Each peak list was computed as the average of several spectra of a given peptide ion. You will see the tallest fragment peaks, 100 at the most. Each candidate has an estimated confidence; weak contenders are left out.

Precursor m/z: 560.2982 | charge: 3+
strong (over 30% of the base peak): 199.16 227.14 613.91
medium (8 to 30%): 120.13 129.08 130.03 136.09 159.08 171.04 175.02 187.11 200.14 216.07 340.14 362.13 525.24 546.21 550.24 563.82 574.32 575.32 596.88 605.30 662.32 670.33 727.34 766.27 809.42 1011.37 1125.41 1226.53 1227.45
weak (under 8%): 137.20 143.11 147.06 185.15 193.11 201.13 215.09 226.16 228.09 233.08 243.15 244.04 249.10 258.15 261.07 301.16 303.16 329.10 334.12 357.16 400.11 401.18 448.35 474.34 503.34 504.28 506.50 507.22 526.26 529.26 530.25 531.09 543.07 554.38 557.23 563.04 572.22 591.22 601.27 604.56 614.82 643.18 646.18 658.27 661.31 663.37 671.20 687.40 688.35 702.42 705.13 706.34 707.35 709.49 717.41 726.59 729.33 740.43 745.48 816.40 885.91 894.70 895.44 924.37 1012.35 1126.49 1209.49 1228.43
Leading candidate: LLLITNSDFHYTNK (prob. 99%)
Mods: none; Theoretical neutral mass: 1677.8726 Da; Intensity explained: 49%; Backbone bonds with an ion: 12 of 13
Fragment matches: F immonium (120.13), y(1)-H2O (129.08), Y immonium (136.09), y(1) (147.06), a(2) (199.16), b(2) (227.14), y(2)-H2O (243.15), y(2) (261.07), b(3) (340.14), y(3) (362.13), y(4)-H2O (507.22), y(4) (525.24), y(4) M+1 (526.26), b(5) (554.38), y(10)++ (613.91), y(5) (662.32), y(5) M+1 (663.37), y(11)++ (670.33), y(12)++ (727.34), y(6) (809.42), y(7) (924.37), y(8) (1011.37), y(8) M+1 (1012.35), y(9) (1125.41), y(9) M+1 (1126.49), y(10) (1226.53), y(10) M+1 (1227.45)

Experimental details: Sample species: Zea mays. Tandem mass spectra were obtained by HCD. MS2 resolution: low (0.5 m/z tolerance).